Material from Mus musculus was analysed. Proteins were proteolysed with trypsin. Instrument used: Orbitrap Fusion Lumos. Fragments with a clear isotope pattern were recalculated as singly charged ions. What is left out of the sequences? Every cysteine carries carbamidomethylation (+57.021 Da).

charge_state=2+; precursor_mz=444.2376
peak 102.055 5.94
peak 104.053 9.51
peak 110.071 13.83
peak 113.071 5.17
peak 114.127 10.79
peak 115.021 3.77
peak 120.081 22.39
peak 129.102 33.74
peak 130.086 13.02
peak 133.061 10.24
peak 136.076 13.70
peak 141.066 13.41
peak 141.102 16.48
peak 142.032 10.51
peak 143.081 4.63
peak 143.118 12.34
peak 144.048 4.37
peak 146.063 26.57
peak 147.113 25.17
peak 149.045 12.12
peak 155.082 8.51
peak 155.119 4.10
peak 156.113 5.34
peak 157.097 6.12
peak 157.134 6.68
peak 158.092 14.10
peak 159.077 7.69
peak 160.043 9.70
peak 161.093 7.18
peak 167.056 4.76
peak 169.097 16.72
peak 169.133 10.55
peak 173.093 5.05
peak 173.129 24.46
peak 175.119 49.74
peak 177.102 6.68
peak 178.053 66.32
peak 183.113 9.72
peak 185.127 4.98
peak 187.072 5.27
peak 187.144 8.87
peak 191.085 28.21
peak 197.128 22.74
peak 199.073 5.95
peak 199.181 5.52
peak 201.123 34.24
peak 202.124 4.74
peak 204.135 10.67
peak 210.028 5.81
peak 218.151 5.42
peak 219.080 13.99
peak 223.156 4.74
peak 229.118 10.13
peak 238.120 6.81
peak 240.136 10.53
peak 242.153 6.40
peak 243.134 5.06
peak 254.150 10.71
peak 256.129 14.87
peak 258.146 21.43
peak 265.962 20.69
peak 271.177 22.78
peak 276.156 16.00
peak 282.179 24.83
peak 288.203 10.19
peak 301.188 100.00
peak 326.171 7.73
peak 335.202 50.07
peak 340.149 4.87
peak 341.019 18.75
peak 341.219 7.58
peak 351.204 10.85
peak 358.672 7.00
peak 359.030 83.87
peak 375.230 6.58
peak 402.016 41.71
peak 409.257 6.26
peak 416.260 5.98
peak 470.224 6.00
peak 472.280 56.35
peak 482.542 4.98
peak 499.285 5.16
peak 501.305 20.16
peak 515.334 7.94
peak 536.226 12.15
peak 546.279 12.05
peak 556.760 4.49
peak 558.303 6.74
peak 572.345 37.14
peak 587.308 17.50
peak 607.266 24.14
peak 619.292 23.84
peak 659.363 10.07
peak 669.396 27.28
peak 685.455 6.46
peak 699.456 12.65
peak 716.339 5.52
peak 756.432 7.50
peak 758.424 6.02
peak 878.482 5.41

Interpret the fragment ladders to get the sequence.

The neutral mass calculated from the precursor m/z 444.2376 and charge 2+ is 886.461 Da.

y series, C-terminal end first, starting from the mass of water plus a proton (19.018):
y1 147.113: +128.095 = K
y2 204.135: +57.022 = G
y3 301.188: +97.053 = P
y5 501.305: +200.117 = a gap that fits L/I + S, or T + V (order open)
y6 572.345: +71.040 = A
y7 669.396: +97.051 = P
y8 756.432: +87.036 = S
The gap from the last y ion to the whole peptide (MH+) is 131.04, which corresponds to M

Combined: MSPA{200.117}PGK. These steps give only the mass of each gap.

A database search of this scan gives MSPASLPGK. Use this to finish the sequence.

SL weighs 200.116, for the gap of 200.117.
The whole peptide comes to 886.458 Da, against 886.461 measured.

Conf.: secure, 99%
Peak annotations:
301.188	y3
335.202	y7(2+)
572.345	y6
129.102	y1-18
191.085	a2
669.396	y7
147.113	y1
501.305	y5
256.129	int SPA
219.080	b2
130.086	y1-17
204.135	y2
104.053	imm. M
756.432	y8
238.120	int SPA-18
242.153	y5-18(2+)